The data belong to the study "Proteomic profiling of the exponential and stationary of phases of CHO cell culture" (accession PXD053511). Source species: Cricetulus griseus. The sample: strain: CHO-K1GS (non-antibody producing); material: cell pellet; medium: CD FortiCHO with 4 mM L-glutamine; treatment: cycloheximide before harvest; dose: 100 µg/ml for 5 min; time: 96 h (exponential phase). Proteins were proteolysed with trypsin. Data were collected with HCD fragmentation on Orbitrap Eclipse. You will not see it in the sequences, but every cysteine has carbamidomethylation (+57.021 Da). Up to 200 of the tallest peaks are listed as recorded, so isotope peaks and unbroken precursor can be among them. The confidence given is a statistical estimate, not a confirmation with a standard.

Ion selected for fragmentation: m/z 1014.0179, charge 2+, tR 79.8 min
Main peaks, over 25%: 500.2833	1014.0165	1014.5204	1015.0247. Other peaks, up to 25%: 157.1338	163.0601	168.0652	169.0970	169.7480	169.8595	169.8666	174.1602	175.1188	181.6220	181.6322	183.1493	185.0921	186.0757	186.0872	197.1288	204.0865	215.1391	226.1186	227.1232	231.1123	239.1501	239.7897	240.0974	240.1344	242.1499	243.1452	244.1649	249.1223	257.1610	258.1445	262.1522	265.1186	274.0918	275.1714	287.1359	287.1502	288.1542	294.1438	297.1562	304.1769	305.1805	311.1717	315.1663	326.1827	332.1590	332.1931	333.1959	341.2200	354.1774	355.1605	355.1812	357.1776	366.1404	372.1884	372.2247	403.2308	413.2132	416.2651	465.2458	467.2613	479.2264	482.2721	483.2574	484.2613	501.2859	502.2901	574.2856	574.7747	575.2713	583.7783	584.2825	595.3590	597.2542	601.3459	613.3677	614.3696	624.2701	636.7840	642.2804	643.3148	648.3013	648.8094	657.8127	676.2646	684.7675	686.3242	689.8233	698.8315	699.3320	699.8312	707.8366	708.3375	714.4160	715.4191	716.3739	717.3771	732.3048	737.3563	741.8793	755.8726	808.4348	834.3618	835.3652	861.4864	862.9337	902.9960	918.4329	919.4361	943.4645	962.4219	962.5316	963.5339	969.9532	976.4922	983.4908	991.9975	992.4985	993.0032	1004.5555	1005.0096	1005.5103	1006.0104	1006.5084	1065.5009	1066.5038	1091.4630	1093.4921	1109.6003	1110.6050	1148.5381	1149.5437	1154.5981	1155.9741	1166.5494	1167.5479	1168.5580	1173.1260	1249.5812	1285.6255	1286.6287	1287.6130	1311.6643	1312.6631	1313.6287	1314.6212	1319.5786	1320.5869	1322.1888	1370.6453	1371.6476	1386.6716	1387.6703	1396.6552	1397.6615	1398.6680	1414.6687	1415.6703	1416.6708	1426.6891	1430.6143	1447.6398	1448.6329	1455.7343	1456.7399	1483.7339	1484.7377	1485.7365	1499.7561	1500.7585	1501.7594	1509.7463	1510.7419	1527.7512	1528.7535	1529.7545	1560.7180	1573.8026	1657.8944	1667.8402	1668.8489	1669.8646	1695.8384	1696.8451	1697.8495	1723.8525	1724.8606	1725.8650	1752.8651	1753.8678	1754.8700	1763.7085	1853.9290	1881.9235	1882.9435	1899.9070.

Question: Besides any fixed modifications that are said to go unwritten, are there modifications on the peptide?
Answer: No.

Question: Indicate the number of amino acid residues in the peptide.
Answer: It has 18 residues.

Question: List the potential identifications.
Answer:
1) FRPSLDSDFTFTLPAGQK - 0.99

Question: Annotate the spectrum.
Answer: 169.0970 int. PA | 185.0921 int. PS | 186.0872 int. GQ | 197.1288 int. TL-H2O | 215.1391 int. TL | 226.1186 int. PAG | 227.1232 int. PAG 13C | 231.1123 int. FT-H2O | 249.1223 int. FT | 257.1610 y2-H2O+ | 258.1445 y2-NH3+ | 275.1714 y2+ | 287.1502 b2-NH3+ | 288.1542 b2-NH3+ 13C | 304.1769 b2+ | 305.1805 b2+ 13C | 315.1663 y3-NH3+ | 332.1931 y3+ | 333.1959 y3+ 13C | 354.1774 int. PAGQ | 355.1812 int. PAGQ 13C | 403.2308 y4+ | 483.2574 y5-NH3+ | 484.2613 y5-NH3+ 13C | 500.2833 y5+ | 501.2859 y5+ 13C | 502.2901 y5+ 13C2 | 574.7747 b10-H2O++ | 575.2713 b10-H2O++ 13C | 583.7783 b10++ | 584.2825 b10++ 13C | 601.3459 b5+ | 613.3677 y6+ | 614.3696 y6+ 13C | 648.3013 b11-H2O++ | 698.8315 b12-H2O++ | 699.3320 b12-H2O++ 13C | 699.8312 b12-H2O++ 13C2 | 707.8366 b12++ | 708.3375 b12++ 13C | 714.4160 y7+ | 715.4191 y7+ 13C | 716.3739 b6+ | 717.3771 b6+ 13C | 755.8726 b13-NH3++ | 861.4864 y8+ | 918.4329 b8+ | 919.4361 b8+ 13C | 962.5316 y9+ | 963.5339 y9+ 13C | 1005.0096 prec-H2O++ | 1005.5103 prec-NH3++ | 1006.0104 prec-NH3++ 13C | 1006.5084 prec-NH3++ 13C2 | 1014.0165 prec++ | 1014.5204 prec++ 13C | 1015.0247 prec++ 13C2 | 1065.5009 b9+ | 1066.5038 b9+ 13C | 1109.6003 y10+ | 1110.6050 y10+ 13C | 1148.5381 b10-H2O+ | 1149.5437 b10-H2O+ 13C | 1166.5494 b10+ | 1167.5479 b10+ 13C | 1168.5580 b10+ 13C2 | 1285.6255 a11+ | 1286.6287 a11+ 13C | 1311.6643 y12+ | 1312.6631 y12+ 13C | 1313.6287 b11+ | 1314.6212 b11+ 13C | 1386.6716 a12+ | 1387.6703 a12+ 13C | 1396.6552 b12-H2O+ | 1397.6615 b12-H2O+ 13C | 1398.6680 b12-H2O+ 13C2 | 1414.6687 b12+ | 1415.6703 b12+ 13C | 1416.6708 b12+ 13C2 | 1426.6891 y13+ | 1499.7561 a13+ | 1500.7585 a13+ 13C | 1501.7594 a13+ 13C2 | 1509.7463 b13-H2O+ | 1510.7419 b13-H2O+ 13C | 1527.7512 b13+ | 1528.7535 b13+ 13C | 1529.7545 b13+ 13C2 | 1667.8402 a15+ | 1668.8489 a15+ 13C | 1669.8646 a15+ 13C2 | 1695.8384 b15+ | 1696.8451 b15+ 13C | 1697.8495 b15+ 13C2 | 1723.8525 y16+ | 1724.8606 a16+ | 1725.8650 a16+ 13C | 1752.8651 b16+ | 1753.8678 b16+ 13C | 1754.8700 b16+ 13C2

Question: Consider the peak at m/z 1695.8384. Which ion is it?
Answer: m/z 1695.8384 is due to b15+, that is, the first 15 residues (FRPSLDSDFTFTLPA), charge 1+.